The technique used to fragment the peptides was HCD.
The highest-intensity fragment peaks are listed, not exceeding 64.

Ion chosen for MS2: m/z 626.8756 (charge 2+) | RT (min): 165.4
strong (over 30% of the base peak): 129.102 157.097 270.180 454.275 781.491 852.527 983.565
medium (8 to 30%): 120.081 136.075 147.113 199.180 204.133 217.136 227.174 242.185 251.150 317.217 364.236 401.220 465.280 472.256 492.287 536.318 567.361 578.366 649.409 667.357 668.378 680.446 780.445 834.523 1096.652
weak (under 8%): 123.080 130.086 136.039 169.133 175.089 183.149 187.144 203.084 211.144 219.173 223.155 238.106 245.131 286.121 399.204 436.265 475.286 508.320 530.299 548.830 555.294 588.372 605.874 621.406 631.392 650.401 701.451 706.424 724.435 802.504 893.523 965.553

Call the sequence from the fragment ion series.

A precursor at m/z 626.8756 with charge 2+ means a neutral mass of 1251.737 Da.

We read the y series from the C-terminus, starting from water plus a proton (19.018):
y1 147.113: +128.095 = K
y2 204.133: +57.020 = G
y3 317.217: +113.084 = L/I
y4 454.275: +137.058 = H
y5 567.361: +113.086 = L/I
y6 680.446: +113.085 = L/I
y7 781.491: +101.045 = T
y8 852.527: +71.036 = A
y9 983.565: +131.038 = M
y10 1096.652: +113.087 = L/I
What remains between the final y ion and the whole peptide (MH+)? 156.09 = a gap that may be R, or G + V (this step gives no order)

b series read N-terminus first; origin at a proton (1.007):
b? 157.097: +156.090 = a gap that may be R, or G + V (this step gives no order)
b? 270.180: +113.083 = L/I
b? 401.220: +131.040 = M
b? 472.256: +71.036 = A

These singly charged ions give only part of the sequence: [156.090]LMATLLHLGK. L stands for leucine or isoleucine, which have the same mass.

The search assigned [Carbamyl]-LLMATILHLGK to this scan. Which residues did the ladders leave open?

[Carbamyl]-L weighs 156.090, for the gap of 156.090.
The peptide's calculated mass is 1251.737 Da.

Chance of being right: 99%
Peak annotations: 270.180 b2 | 157.097 b1 | 852.527 y8 | 983.565 y9 | 129.102 a1 | 781.491 y7 | 454.275 y4 | 567.361 y5 | 401.220 b3 | 251.150 internal LH | 317.217 y3 | 199.180 internal IL-CO | 680.446 y6 | 227.174 internal IL | 1096.652 y10 | 204.133 y2 | 217.136 internal LM-CO | 364.236 internal ILH | 668.378 b6-H2O | 834.523 y8-H2O | 492.287 y9++ | 242.185 a2 | 465.280 internal TILH | 472.256 b4 | 147.113 y1 | 965.553 y9-H2O | 555.294 b5-H2O | 203.084 internal MA | 548.830 y10++ | 130.086 y1-NH3 | 223.155 internal LH-CO | 245.131 internal LM | 175.089 internal MA-CO | 436.265 y4-H2O